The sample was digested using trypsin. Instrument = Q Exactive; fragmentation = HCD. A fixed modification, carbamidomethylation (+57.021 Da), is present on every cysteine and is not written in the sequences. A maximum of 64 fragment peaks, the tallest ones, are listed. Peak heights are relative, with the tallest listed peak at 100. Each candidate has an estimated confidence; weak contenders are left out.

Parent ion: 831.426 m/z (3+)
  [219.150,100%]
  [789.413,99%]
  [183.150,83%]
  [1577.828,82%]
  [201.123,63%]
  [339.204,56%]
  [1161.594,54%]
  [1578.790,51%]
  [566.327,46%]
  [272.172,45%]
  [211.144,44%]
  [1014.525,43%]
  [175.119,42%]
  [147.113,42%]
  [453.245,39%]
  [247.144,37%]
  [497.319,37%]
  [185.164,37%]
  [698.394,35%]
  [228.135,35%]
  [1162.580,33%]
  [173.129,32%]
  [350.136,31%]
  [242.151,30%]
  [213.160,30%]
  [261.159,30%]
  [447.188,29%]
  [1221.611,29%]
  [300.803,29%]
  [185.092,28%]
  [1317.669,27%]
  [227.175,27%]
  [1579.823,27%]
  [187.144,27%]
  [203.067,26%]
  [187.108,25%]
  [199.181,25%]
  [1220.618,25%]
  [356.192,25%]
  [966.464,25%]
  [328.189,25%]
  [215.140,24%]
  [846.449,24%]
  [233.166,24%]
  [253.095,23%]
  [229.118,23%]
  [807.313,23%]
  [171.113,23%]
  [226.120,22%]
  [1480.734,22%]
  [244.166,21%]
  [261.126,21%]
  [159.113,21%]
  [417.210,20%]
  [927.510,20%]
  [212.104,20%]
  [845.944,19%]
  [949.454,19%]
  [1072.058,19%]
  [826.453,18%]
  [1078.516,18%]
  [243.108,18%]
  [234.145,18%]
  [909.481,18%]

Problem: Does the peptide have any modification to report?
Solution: No, none to report.

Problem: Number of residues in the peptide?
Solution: Its length is 22 residues.

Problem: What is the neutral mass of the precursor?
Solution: With 1.00728 as the proton mass, (m/z − 1.00728) × 3 = 2491.256 Da.

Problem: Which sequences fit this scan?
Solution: SDFPIQNLPYGVFSTQSNPKPR
Confidence: 99%
Close rivals: none

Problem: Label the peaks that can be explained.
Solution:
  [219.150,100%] none
  [789.413,99%] y14(2+)
  [183.150,83%] none
  [1577.828,82%] y14
  [201.123,63%] none
  [339.204,56%] PIQ internal
  [1161.594,54%] y10
  [1578.790,51%] none
  [566.327,46%] PIQNL internal
  [272.172,45%] y2
  [211.144,44%] none
  [1014.525,43%] y9
  [175.119,42%] y1
  [147.113,42%] none
  [453.245,39%] PIQN internal
  [247.144,37%] none
  [497.319,37%] y4
  [185.164,37%] none
  [698.394,35%] y6
  [228.135,35%] none
  [1162.580,33%] none
  [173.129,32%] none
  [350.136,31%] b3
  [242.151,30%] none
  [213.160,30%] none
  [261.159,30%] none
  [447.188,29%] b4
  [1221.611,29%] none
  [300.803,29%] none
  [185.092,28%] none
  [1317.669,27%] y12
  [227.175,27%] none
  [1579.823,27%] none
  [187.144,27%] none
  [203.067,26%] b2
  [187.108,25%] none
  [199.181,25%] none
  [1220.618,25%] none
  [356.192,25%] IQN internal
  [966.464,25%] none
  [328.189,25%] none
  [215.140,24%] none
  [846.449,24%] y15(2+) isotope
  [233.166,24%] none
  [253.095,23%] none
  [229.118,23%] none
  [807.313,23%] none
  [171.113,23%] none
  [226.120,22%] none
  [1480.734,22%] y13
  [244.166,21%] none
  [261.126,21%] none
  [159.113,21%] none
  [417.210,20%] PYGV internal
  [927.510,20%] y8
  [212.104,20%] none
  [845.944,19%] y15(2+)
  [949.454,19%] none
  [1072.058,19%] y19(2+)
  [826.453,18%] y7
  [1078.516,18%] none
  [243.108,18%] none
  [234.145,18%] none
  [909.481,18%] y8-H2O